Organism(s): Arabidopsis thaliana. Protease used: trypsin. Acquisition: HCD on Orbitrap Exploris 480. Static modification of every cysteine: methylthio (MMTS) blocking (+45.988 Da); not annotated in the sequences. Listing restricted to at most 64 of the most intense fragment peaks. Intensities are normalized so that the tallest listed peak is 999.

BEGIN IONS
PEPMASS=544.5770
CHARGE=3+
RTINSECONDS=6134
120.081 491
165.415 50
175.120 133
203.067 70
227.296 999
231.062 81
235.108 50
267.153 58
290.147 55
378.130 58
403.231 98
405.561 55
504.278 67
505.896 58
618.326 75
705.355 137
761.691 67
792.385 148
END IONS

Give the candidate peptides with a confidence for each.
DDFFDSLSSNTIDR - 0.99

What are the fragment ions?
120.081: imm. F; 175.120: y1; 203.067: a2; 231.062: b2; 290.147: y2; 378.130: b3; 403.231: y3; 504.278: y4; 618.326: y5; 705.355: y6; 792.385: y7